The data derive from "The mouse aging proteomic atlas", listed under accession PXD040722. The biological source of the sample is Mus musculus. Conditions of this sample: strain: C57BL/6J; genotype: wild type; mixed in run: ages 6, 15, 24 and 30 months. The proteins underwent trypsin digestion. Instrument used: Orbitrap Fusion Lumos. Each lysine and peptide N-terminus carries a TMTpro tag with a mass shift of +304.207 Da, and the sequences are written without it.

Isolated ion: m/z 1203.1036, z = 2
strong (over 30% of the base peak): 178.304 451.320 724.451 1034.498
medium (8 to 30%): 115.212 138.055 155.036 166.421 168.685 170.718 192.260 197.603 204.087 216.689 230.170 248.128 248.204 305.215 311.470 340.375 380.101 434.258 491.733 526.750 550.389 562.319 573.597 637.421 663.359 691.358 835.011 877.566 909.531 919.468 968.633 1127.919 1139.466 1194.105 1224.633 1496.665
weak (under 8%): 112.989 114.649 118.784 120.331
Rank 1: EQELDDFGEEANSSVK, 99%
Error: +1.5 ppm
Share of listed intensity explained: 53%
Measured neutral mass: 2404.193 Da
Order not fixed by the main ion series: L4-D5, G8-E10, A11-N12
Marked peaks: y1 +K 451.320, y2 +V 550.389, y3 +S 637.421, y4 +S 724.451, y6 +AN 909.531, y9 +GEE 1224.633, b1 +E 434.258, b2 +Q 562.319, b3 +E 691.358, b5 +LD 919.468, b6 +D 1034.498, b10 1496.665, a3 663.359, parent-H2O++ 1194.105, whole tag 305.215